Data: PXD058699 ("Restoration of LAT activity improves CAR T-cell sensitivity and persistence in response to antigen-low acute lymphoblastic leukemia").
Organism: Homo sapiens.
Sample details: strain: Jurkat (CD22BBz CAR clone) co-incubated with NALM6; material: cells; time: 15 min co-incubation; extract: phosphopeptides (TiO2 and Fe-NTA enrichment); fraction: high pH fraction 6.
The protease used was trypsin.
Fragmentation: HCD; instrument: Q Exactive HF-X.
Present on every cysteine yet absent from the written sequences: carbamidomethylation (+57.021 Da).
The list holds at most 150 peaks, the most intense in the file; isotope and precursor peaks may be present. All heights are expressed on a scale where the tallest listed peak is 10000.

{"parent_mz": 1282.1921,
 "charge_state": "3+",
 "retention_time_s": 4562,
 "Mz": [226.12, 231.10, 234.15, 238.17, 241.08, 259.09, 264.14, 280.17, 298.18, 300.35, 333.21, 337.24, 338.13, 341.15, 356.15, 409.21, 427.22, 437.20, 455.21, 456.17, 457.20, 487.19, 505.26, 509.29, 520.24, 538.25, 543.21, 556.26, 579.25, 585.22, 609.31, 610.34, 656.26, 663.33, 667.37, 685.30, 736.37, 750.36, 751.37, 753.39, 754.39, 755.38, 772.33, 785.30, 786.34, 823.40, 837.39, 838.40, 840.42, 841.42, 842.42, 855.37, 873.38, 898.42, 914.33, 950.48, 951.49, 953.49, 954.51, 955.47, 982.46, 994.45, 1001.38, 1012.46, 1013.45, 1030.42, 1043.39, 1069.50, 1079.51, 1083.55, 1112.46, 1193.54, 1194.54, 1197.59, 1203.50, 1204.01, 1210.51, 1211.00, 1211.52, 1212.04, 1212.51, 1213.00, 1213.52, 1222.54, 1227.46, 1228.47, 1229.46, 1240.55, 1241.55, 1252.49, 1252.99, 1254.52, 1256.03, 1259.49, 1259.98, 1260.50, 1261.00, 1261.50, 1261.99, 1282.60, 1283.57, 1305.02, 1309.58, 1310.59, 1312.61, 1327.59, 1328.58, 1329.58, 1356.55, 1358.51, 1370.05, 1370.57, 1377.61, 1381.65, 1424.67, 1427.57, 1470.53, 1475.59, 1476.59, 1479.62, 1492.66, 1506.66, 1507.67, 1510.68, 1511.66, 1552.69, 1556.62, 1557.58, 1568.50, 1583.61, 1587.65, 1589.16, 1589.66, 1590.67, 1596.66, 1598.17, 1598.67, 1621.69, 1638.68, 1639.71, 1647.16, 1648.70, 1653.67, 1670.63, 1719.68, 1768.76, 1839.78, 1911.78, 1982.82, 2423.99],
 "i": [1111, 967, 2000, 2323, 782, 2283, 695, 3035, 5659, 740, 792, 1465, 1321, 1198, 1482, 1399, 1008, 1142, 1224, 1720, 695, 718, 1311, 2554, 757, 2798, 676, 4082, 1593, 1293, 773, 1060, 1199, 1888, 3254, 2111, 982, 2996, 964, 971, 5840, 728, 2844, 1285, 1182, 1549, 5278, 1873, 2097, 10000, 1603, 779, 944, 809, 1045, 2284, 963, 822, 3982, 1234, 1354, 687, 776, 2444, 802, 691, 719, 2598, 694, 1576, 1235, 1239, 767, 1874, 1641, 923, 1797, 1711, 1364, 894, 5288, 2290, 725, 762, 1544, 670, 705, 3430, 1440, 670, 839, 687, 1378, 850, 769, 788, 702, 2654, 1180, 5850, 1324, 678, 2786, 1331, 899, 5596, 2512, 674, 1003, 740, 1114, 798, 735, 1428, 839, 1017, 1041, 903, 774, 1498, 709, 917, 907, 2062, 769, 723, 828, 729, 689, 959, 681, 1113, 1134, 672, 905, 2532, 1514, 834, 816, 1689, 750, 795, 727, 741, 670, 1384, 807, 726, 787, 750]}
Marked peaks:
231.10 a2
234.15 y2
241.08 b2-18
259.09 b2
280.17 int PVT-18
298.18 int PVT
333.21 y3
338.13 b3-18
341.15 int PQD
356.15 b3
427.22 a4
437.20 b4-18
455.21 b4
505.26 y5
538.25 b5-18
556.26 b5
585.22 int PQDDE
663.33 y7
750.36 y8
751.37 y8 isotope
837.39 y9
838.40 y9 isotope
898.42 b9
950.48 y10
951.49 y10 isotope
994.45 b11-18
1012.46 b11
1079.51 y11
1210.51 y23-98^2
1211.00 y23-98^2 isotope
1222.54 b13-18
1240.55 b13
1241.55 b13 isotope
1259.49 y23^2
1259.98 y23^2 isotope
1309.58 b14-18
1310.59 b14-18 isotope
1327.59 b14
1328.58 b14 isotope
1329.58 b14 2nd isotope
1377.61 y14-98
1475.59 y14
1476.59 y14 isotope
1506.66 y15-98
1507.67 y15-98 isotope
1552.69 b16
1982.82 b20
Proposed peptide: EEPVTPTSGGGPMSPQDDEAEEES[Phospho]DNELSSGTGDVSK
Reliability: 99%
Formula: C150H235N40O74PS | Precursor mass error: +6.0 ppm | Share of listed intensity explained: 36% | Backbone bonds with an ion: 19 of 36 | Protein: Rab GTPase-activating protein 1-like (RABGAP1L, Q5R372)